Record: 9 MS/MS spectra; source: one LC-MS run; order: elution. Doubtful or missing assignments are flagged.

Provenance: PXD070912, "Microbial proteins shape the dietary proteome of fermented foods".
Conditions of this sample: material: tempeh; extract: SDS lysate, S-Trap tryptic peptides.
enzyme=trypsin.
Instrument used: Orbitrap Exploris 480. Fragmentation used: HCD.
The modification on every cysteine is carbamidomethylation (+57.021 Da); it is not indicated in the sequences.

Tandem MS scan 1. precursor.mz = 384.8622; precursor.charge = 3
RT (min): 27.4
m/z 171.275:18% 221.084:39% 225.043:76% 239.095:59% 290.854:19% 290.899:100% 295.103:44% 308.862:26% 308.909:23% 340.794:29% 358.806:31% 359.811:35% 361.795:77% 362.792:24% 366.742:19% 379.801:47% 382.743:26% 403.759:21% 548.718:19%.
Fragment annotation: 295.103 [b2 +[Acetyl]-DH]
Rank 1: [Acetyl]-DHIVQQNEK
Reliability: low, 55%
Alternatives: none
Precursor neutral mass: 1151.565 Da

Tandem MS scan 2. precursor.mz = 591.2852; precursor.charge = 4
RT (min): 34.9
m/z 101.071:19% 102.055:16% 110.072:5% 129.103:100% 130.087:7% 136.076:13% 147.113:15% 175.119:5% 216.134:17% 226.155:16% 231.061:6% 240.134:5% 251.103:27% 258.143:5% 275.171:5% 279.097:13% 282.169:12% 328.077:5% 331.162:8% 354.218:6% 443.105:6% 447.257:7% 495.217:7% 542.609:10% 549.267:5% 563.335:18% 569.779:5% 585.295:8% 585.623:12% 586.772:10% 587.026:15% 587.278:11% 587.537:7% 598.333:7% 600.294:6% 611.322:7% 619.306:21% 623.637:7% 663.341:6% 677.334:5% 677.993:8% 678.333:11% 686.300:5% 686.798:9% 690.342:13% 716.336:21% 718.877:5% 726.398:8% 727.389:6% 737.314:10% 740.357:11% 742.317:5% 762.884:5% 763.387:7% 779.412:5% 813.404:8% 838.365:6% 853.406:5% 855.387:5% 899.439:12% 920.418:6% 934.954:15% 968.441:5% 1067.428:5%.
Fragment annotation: 147.113 [y1 +K], 275.171 [y2 +Q], 447.257 [y4 +TA], 619.306 [y6 +GD], 690.342 [y7 +A], 853.406 [y8 +Y], 968.441 [y9 +D], 663.341 [y12^2 +KTK], 762.884 [y14^2 +AQ], 813.404 [y15^2 +T], 542.609 [y15^3], 899.439 [y17^2 +GD], 934.954 [y18^2 +A], 623.637 [y18^3], 677.993 [y19^3 +Y], 716.336 [y20^3 +D], 216.134 [b2 +SK], 331.162 [b3 +D], 737.314 [b7], 838.365 [b8 +T], 129.103 [y1-H2O], 130.087 [y1-NH3], 258.143 [y2-NH3], 587.026 [precursor-NH3^4], 101.071 [imm. Q], 136.076 [imm. Y], 587.278 [precursor-NH3^4 13C], 678.333 [y19^3 13C], 763.387 [y14^2 13C]
Rank 1: SKDYAGDTAQKTKDYAGDTAQK
Reliability: very high, 99%
Alternatives: none
Theoretical neutral mass: 2361.1084 Da | Precursor neutral mass: 2361.112 Da | Order taken from the database: S1-K2, G6-D7, A9-Q10, K11-K13, G17-D18, T19-A20

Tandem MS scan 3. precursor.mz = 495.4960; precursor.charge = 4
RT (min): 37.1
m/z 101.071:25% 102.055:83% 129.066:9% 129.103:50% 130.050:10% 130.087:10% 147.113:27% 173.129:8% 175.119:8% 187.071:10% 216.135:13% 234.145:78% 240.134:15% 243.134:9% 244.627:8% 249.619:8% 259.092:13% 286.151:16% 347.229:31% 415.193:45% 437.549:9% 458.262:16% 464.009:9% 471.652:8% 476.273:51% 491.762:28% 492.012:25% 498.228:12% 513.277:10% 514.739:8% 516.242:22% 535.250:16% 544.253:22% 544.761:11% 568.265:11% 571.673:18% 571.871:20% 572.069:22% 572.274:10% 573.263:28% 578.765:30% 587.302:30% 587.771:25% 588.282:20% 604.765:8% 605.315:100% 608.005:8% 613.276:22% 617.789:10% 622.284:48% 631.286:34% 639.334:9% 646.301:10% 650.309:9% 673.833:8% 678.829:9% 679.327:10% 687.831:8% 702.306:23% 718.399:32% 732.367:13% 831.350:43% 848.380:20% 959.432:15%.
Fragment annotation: 147.113 [y1 +K], 234.145 [y2 +S], 347.229 [y3 +I], 476.273 [y4 +E], 605.315 [y5 +E], 718.399 [y6 +L], 639.334 [y11^2], 732.367 [y13^2 +GE], 286.151 [b2 +RE], 415.193 [b3 +E], 516.242 [b4 +T], 573.263 [b5 +G], 702.306 [b6 +E], 831.350 [b7 +E], 544.253 [b9^2 +KQ], 587.771 [b10^2 +S], 631.286 [b11^2 +S], 687.831 [b12^2 +L], 129.103 [y1-H2O], 130.087 [y1-NH3], 216.135 [y2-H2O], 458.262 [y4-H2O], 587.302 [y5-H2O], 498.228 [b4-H2O], 249.619 [b4-H2O^2], 535.250 [b9-H2O^2], 578.765 [b10-H2O^2], 622.284 [b11-H2O^2], 678.829 [b12-H2O^2], 187.071 [internal GE], 243.134 [internal LE], 259.092 [internal EE], 101.071 [imm. Q], 102.055 [imm. E], 679.327 [b12-H2O^2 13C]
Rank 1: REETGEEKQSSLEEISK
Reliability: very high, 99%
Alternatives: none
Theoretical neutral mass: 1977.9491 Da | Precursor neutral mass: 1977.955 Da | Order taken from the database: R1-E2, K8-Q9

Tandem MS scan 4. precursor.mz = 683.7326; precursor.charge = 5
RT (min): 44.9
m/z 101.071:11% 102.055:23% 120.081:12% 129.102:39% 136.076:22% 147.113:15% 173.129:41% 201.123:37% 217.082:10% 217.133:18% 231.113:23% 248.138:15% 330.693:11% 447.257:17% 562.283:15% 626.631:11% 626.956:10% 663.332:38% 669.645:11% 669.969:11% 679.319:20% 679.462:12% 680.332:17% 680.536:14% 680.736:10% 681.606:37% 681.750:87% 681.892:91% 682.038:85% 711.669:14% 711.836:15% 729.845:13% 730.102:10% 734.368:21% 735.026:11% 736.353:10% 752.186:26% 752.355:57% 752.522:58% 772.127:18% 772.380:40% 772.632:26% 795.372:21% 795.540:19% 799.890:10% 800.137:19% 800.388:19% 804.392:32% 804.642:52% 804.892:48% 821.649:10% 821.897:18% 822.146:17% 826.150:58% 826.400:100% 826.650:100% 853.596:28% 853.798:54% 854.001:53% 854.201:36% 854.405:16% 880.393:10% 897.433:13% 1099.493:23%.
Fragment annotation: 147.113 [y1 +K], 447.257 [y4 +TAQ], 562.283 [y5 +D], 663.332 [y6 +T], 734.368 [y7 +A], 897.433 [y8 +Y], 1099.493 [y10 +SD], 821.897 [y15^2], 201.123 [b2 +LS], 129.102 [y1-H2O], 173.129 [a2], 680.332 [precursor-NH3^5], 101.071 [imm. Q], 102.055 [imm. E], 120.081 [imm. F], 136.076 [imm. Y], 680.536 [precursor-NH3^5 13C], 680.736 [precursor-NH3^5 13C2]
Rank 1: LSEGLGFKHDQESKESTTNKVSDYATDTAQK
Reliability: high, 90%
Alternatives: none
Theoretical neutral mass: 3413.6223 Da | Precursor neutral mass: 3413.627 Da | Order taken from the database: L1-S2, E3-S16, T17-V21, S22-D23, T28-Q30

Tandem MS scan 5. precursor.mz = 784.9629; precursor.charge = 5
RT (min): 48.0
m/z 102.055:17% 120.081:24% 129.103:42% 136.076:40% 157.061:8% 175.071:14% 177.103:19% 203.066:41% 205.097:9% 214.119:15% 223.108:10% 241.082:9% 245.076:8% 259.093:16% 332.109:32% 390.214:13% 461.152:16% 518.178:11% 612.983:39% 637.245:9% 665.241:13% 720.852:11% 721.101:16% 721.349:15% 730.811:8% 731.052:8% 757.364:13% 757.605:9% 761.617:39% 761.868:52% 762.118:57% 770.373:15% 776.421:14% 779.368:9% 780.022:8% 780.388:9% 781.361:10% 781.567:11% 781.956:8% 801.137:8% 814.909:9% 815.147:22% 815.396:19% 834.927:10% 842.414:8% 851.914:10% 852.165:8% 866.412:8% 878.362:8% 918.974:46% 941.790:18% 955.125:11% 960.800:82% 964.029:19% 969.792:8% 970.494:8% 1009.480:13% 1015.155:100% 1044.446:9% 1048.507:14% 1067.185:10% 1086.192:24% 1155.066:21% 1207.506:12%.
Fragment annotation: 834.927 [y14^2], 918.974 [y16^2 +PA], 612.983 [y16^3], 1155.066 [y20^2], 770.373 [y20^3], 941.790 [y25^3], 960.800 [y26^3 +G], 1015.155 [y27^3 +Y], 1067.185 [y29^3 +GV], 1086.192 [y30^3 +G], 203.066 [b2 +SD], 332.109 [b3 +E], 461.152 [b4 +E], 518.178 [b5 +G], 665.241 [b6 +F], 878.362 [b9 +GGV], 129.103 [y1-H2O], 175.071 [a2], 637.245 [a6], 781.361 [precursor-H2O^5], 781.567 [precursor-NH3^5], 177.103 [internal GF-CO], 205.097 [internal GF], 214.119 [internal GGV], 241.082 [internal EE-H2O], 245.076 [internal DE], 259.093 [internal EE], 102.055 [imm. E], 120.081 [imm. F], 136.076 [imm. Y]
Rank 1: SDEEGFGGVYGGNQSKPEMDPAYDKTQGSEVKEKEK
Reliability: high, 90%
Alternatives: none
Theoretical neutral mass: 3919.7694 Da | Precursor neutral mass: 3919.778 Da | Order taken from the database: S1-D2, G8-V9, G12-K16, P17-D20, P21-A22, Y23-K36

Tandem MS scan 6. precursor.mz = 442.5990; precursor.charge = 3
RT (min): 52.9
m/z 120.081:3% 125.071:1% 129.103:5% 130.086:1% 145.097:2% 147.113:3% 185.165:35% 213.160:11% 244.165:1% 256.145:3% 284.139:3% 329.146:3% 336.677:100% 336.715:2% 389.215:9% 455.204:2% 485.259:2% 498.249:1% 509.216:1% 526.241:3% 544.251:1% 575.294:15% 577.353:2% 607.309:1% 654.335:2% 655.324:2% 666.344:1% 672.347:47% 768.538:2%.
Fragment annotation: 147.113 [y1 +K], 768.538 [y7], 577.353 [y11^2], 129.103 [y1-H2O], 130.086 [y1-NH3], 145.097 [a2]
Rank 1: ATGDNVGPLLLKK
Reliability: high, 90%
Alternatives: none
Theoretical neutral mass: 1324.7715 Da | Precursor neutral mass: 1324.775 Da | Order taken from the database: A1-T2, G3-V6, G7-K12

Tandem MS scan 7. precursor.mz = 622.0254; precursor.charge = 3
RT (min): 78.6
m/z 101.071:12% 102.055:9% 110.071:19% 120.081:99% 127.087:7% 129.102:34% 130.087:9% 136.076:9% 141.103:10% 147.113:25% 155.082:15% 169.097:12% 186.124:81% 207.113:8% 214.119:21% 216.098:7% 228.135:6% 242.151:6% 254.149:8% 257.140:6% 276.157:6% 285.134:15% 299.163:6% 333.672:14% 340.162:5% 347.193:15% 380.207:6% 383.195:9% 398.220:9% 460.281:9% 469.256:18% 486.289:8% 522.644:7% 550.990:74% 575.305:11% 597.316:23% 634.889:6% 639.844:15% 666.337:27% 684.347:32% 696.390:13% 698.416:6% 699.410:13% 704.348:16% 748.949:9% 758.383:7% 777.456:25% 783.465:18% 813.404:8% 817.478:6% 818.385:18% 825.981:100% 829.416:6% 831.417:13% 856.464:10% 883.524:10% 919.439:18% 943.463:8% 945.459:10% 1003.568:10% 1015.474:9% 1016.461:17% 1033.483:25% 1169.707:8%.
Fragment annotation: 147.113 [y1 +K], 1169.707 [y10], 634.889 [y11^2 +V], 699.410 [y12^2 +E], 748.949 [y13^2 +V], 777.456 [y14^2 +G], 825.981 [y15^2 +P], 550.990 [y15^3], 214.119 [b2 +NV], 129.102 [y1-H2O], 130.087 [y1-NH3], 186.124 [a2], 254.149 [internal VPG], 383.195 [internal PGVE], 102.055 [imm. E]
Rank 1: NVPGVEVANVERLNLLK
Reliability: high, 90%
Alternatives: none
Theoretical neutral mass: 1863.0578 Da | Precursor neutral mass: 1863.054 Da | Order taken from the database: N1-V2, A8-L16
Probable second peptide in the scan: HFLAQSFNTNEDIAEK (3+, m/z 621.97): 276.157 [y2], 285.134 [b2], 347.193 [y3], 398.220 [b3], 460.281 [y4], 469.256 [b4], 575.305 [y5], 597.316 [b5], 684.347 [b6], 704.348 [y6], 818.385 [y7], 831.417 [b7], 919.439 [y8], 945.459 [b8], 1033.483 [y9]

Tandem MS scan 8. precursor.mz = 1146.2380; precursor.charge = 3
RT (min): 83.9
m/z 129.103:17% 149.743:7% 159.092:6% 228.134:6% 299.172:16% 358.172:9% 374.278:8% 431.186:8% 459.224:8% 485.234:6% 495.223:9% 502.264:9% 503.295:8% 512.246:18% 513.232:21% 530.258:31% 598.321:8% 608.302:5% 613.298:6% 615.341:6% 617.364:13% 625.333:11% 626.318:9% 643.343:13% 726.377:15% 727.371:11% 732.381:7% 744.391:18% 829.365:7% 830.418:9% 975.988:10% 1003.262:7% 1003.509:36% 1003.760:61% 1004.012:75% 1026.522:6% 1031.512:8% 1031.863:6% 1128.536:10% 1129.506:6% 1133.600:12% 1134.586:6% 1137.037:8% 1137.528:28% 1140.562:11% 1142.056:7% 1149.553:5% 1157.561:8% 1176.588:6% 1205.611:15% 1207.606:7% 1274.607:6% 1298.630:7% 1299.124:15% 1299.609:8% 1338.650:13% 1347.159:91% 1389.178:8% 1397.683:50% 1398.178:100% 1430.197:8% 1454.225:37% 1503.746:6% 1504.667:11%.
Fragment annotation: 374.278 [y3 +KVK], 617.364 [y5 +QD], 1133.600 [y9], 1149.553 [y21^2], 1298.630 [y25^2], 1347.159 [y26^2 +P], 1397.683 [y27^2 +T], 1454.225 [y28^2 +I], 1503.746 [y29^2 +V], 431.186 [b5], 530.258 [b6 +V], 643.343 [b7 +I], 744.391 [b8 +T], 129.103 [y1-H2O], 1338.650 [y26-NH3^2], 1389.178 [y27-NH3^2], 512.246 [b6-H2O], 513.232 [b6-NH3], 625.333 [b7-H2O], 626.318 [b7-NH3], 726.377 [b8-H2O], 727.371 [b8-NH3], 502.264 [a6], 1140.562 [precursor-NH3^3], 228.134 [internal GGL], 299.172 [internal GGLA], 358.172 [internal GSNV], 1299.124 [y25^2 13C], 1398.178 [y27^2 13C]
Rank 1: ATGSNVITPGGLAAMAQSAAAYNADCKLDQDKVK
Reliability: high, 90%
Alternatives: none
Theoretical neutral mass: 3435.6763 Da | Precursor neutral mass: 3435.692 Da | Order taken from the database: A1-N5, G10-A13, A14-D25, C26-D29, Q30-D31, K32-K34

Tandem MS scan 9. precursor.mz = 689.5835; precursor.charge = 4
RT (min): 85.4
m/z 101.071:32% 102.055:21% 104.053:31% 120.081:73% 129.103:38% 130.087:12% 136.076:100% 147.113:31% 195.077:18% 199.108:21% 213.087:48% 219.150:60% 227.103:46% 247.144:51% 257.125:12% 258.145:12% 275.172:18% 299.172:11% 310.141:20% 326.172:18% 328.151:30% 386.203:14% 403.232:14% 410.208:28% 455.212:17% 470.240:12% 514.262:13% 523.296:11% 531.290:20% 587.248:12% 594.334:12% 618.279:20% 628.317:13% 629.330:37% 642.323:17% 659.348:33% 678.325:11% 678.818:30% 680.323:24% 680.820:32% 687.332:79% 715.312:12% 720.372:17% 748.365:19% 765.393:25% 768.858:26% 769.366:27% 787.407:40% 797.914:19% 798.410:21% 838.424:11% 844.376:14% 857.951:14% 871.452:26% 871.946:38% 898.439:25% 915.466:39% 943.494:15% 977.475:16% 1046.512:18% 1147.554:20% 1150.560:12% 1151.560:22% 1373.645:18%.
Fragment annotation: 147.113 [y1 +K], 275.172 [y2 +Q], 403.232 [y3 +Q], 531.290 [y4 +Q], 659.348 [y5 +Q], 787.407 [y6 +Q], 915.466 [y7 +Q], 1046.512 [y8 +M], 1147.554 [y9 +T], 1373.645 [y11 +PE], 687.332 [y11^2], 768.858 [y12^2 +Y], 247.144 [b2 +VF], 410.208 [b3 +Y], 523.296 [b4 +L], 594.334 [b5 +A], 765.393 [b7 +GN], 977.475 [b9 +PD], 129.103 [y1-H2O], 130.087 [y1-NH3], 258.145 [y2-NH3], 386.203 [y3-NH3], 514.262 [y4-NH3], 642.323 [y5-NH3], 898.439 [y7-NH3], 678.325 [y11-H2O^2], 678.818 [y11-NH3^2], 748.365 [b7-NH3], 219.150 [a2], 199.108 [internal PE-CO], 213.087 [internal PD], 227.103 [internal PE], 257.125 [internal QQ], 310.141 [internal PET-H2O], 326.172 [internal PDI], 328.151 [internal PET], 455.212 [internal PDIE], 587.248 [internal PETMQ], 618.279 [internal PDIEY], 715.312 [internal PETMQQ], 101.071 [imm. Q], 102.055 [imm. E], 104.053 [imm. M], 120.081 [imm. F], 136.076 [imm. Y], 769.366 [y12^2 13C]
Rank 1: VFYLAGNPDIEYPETMQQQQQQK
Reliability: very high, 99%
Alternatives: none
Theoretical neutral mass: 2754.2959 Da | Precursor neutral mass: 2754.305 Da | Order taken from the database: V1-F2, G6-N7, P8-D9, I10-E11, P13-E14